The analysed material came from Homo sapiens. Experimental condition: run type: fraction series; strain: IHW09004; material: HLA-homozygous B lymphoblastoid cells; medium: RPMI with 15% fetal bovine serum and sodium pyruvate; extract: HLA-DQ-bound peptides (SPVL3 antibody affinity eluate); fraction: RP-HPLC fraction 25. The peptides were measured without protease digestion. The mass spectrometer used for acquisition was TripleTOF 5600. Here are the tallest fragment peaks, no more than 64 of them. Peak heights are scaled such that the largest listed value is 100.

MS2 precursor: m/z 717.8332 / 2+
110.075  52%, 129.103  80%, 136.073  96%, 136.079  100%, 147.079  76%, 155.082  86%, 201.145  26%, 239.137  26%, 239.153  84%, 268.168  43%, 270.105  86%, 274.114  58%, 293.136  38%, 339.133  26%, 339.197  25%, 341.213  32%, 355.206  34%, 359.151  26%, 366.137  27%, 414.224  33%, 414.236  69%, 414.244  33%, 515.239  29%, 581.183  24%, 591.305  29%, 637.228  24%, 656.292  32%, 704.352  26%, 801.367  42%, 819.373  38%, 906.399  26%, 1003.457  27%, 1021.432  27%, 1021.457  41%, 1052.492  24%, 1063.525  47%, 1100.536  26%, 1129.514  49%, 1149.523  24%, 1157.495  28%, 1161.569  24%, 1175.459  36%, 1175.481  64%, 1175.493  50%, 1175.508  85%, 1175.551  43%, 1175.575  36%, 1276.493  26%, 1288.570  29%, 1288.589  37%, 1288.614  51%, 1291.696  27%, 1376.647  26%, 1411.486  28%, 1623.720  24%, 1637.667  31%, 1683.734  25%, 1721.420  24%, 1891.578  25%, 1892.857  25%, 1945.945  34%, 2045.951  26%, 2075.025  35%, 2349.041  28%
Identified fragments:
- 147.08: y2+
- 414.24: y5+
- 1052.49: y10+
- 270.11: b3+
- 656.29: b6+
- 819.37: b7+
- 906.40: b8+
- 1021.43: b9+
- 1175.49: b11+
- 1288.59: b12+
- 801.37: b7-H2O+
- 1157.50: b11-H2O+
- 268.17: int. GPL
- 366.14: int. YSD
- 136.07: immonium Y
Candidate: DGPLSWYSDPGLAG, high
Modifications: none
Precursor error: +3.9 ppm
Matched intensity: 27%
Organism: Homo sapiens